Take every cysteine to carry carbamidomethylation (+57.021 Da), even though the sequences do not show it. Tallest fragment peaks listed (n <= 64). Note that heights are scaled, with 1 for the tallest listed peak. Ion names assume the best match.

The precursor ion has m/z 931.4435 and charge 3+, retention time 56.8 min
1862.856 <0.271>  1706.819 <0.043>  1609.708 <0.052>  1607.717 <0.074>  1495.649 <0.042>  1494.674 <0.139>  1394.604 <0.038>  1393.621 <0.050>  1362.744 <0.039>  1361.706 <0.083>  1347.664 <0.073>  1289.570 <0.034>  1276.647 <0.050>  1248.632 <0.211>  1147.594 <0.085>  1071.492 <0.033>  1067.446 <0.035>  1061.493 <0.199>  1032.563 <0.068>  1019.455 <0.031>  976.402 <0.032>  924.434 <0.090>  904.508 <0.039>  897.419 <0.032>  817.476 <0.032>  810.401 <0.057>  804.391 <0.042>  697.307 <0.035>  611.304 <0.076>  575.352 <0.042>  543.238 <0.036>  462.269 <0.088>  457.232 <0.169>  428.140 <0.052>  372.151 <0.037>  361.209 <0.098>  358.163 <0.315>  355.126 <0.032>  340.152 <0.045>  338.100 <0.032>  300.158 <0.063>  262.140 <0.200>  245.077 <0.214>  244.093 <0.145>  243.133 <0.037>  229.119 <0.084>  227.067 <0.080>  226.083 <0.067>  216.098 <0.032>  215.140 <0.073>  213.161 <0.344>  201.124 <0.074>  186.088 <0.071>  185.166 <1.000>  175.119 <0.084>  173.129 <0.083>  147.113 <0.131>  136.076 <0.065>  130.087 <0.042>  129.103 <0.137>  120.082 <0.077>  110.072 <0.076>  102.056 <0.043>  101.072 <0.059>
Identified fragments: a2 at 185.17 | b2 at 213.16 | IED internal at 358.16 | ED internal at 245.08 | y2 at 262.14 | y9 at 1061.49 | b4 at 457.23 | NE internal at 244.09 | y13 at 1494.67 | y1-H2O at 129.10 | y1 at 147.11 | y3 at 361.21 | y8 at 924.43 | DL internal at 229.12 | ED-H2O internal at 227.07 | immonium H at 110.07 | y5 at 611.30 | y14 at 1607.72 | DL-CO internal at 201.12 | LT internal at 215.14 | AN internal at 186.09 | NE-H2O internal at 226.08 | immonium Y at 136.08 | DLA internal at 300.16 | immonium Q at 101.07 | y7 at 810.40 | y12 at 1393.62 | IED-H2O internal at 340.15 | y15 at 1706.82 | immonium E at 102.06 | y1-NH3 at 130.09 | y14^2 at 804.39 | IE internal at 243.13 | y12^2 at 697.31 | y11-NH3 at 1289.57 | y16^2 at 897.42 | QS internal at 216.10 | y18^2 at 1019.46
Putative peptide: VIEDLANEDSVLTSNMHNAQSYVDK
Match confidence: near certain, 99%
Chemical formula: C117H186N32O45S
Intensity explained: 72%
Bonds covered: 15 of 24
Measured neutral mass: 2791.309 Da
Residues the ladder does not order: V1-I2, E3-D4, L5-N7, E8-D9, S14-M16, A19-Q20, S21-Y22

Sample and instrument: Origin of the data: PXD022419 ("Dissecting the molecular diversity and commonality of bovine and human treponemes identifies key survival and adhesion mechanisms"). Sample conditions: material: cell pellet. The protease used was trypsin. The instrument was Q Exactive.